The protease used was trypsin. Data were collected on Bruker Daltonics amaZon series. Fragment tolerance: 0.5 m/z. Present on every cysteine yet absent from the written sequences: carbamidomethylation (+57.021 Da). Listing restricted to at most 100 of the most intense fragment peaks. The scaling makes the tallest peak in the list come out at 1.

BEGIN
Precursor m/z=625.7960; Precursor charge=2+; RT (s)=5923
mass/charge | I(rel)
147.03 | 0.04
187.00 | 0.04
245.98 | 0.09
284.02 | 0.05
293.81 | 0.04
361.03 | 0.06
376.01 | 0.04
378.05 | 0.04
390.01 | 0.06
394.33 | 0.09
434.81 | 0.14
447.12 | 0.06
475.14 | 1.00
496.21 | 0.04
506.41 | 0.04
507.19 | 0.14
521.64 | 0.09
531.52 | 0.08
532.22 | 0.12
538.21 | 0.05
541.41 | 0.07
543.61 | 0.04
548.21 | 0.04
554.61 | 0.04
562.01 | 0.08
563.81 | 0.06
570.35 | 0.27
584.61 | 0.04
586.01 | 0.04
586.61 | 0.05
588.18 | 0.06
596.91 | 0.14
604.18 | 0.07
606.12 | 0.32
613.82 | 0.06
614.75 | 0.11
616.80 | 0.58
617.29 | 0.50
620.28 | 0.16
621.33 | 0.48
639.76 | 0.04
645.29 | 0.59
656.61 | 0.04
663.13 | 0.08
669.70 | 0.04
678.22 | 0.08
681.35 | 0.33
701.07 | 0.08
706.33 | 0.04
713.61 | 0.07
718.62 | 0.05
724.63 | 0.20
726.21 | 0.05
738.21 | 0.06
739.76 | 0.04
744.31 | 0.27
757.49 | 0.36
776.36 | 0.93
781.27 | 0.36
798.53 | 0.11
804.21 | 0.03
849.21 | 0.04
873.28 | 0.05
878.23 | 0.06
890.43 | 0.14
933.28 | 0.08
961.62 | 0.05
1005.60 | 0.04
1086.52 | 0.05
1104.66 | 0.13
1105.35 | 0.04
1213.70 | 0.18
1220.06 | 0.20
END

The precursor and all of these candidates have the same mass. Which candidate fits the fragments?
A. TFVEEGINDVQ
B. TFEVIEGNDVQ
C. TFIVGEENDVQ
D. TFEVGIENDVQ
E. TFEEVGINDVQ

Answer: E
Matched b and y ions by option: 12 for A, 11 for B, 9 for C, 11 for D and 16 for E.

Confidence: 0.99
Identified fragments: {"y1": 147.03, "y2": 245.98, "y4": 475.14, "y6": 645.29, "y7": 744.31, "b3": 378.05, "b4": 507.19, "b5": 606.12, "b6": 663.13, "b7": 776.36, "b8": 890.43, "b10": 1104.66, "y5-H2O": 570.35, "b10-H2O": 1086.52, "parent-H2O^2+": 616.80}